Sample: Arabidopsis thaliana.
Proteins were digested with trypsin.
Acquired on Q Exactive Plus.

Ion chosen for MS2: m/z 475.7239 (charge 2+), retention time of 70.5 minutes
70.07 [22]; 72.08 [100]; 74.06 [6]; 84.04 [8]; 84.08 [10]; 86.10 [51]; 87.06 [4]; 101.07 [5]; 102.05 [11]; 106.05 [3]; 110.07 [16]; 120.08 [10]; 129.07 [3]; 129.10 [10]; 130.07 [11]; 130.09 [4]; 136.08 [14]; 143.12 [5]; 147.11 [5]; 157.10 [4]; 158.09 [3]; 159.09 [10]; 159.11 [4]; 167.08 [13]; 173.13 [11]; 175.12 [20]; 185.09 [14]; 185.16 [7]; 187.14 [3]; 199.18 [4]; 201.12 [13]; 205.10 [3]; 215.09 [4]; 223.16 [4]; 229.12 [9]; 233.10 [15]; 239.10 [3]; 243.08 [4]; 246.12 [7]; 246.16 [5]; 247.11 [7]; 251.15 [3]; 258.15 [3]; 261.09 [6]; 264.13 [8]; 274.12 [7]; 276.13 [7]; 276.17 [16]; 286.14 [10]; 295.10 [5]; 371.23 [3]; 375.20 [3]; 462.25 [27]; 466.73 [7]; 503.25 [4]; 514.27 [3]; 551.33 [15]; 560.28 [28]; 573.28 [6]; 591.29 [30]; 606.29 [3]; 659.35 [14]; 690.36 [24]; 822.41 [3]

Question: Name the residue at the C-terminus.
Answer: Arginine [R].

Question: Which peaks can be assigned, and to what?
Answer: 72.08: immonium V, 74.06: immonium T, 84.04: immonium E-H2O, 102.05: a1+, 158.09: y1-NH3+, 159.09: immonium W, 175.12: y1+, 233.10: a2+, 243.08: b2-H2O+, 261.09: b2+, 276.17: y2+, 462.25: y3+, 573.28: y4-H2O+, 591.29: y4+, 690.36: y5+

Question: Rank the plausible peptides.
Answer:
1. EMVEWTR	secure, 99%

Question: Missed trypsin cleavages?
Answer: None were missed.